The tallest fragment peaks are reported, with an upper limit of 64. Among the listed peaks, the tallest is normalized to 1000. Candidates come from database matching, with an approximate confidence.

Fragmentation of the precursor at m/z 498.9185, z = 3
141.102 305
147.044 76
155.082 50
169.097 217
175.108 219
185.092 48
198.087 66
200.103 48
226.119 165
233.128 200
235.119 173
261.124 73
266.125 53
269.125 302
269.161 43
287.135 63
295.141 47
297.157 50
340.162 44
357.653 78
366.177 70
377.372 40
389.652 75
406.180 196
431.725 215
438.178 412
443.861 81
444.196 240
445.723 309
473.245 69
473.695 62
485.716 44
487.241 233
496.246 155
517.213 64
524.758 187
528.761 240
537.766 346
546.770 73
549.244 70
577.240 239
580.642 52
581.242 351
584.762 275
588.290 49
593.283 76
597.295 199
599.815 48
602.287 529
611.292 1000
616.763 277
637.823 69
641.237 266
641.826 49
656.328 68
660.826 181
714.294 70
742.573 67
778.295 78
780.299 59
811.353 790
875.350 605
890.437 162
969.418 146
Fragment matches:
m/z 175.108: y2
m/z 266.125: b3
m/z 340.162: int HTT
m/z 445.723: b8 2+
m/z 487.241: b9-H2O 2+
m/z 496.246: b9 2+
m/z 537.766: b10-H2O 2+
m/z 546.770: b10 2+
m/z 602.287: b11-H2O 2+
m/z 611.292: b11 2+
m/z 656.328: b6
m/z 660.826: b12 2+
m/z 890.437: b8
Proposed sequence: AGHFRSPHTTEVVG (confident, 99%)
Modified residues: none
Chemical formula: C65H99N21O20
Calculated mass: 1493.7375 Da
Explained intensity: 30%
Cleavages seen: 7 of 13
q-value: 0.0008
Protein match: Integrin alpha-4 (Itga4, Q00651)
Measured neutral mass: 1493.734 Da
Stretches of unproven order: A1-H3, F4-S6, P7-H8, V13-G14

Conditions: The study identifies MHC class II peptides from Francisella tularensis presented by mouse bone marrow-derived dendritic cells infected with the LVS strain or its dsbA deletion mutant, with lipopolysaccharide-stimulated uninfected cells as controls. It also compares the proteomes of in vitro cultured LVS and LVS dsbA mutant bacteria by label-free quantitation. The peptides under study were measured in the absence of a protease digestion step. Spectra were acquired on Q Exactive.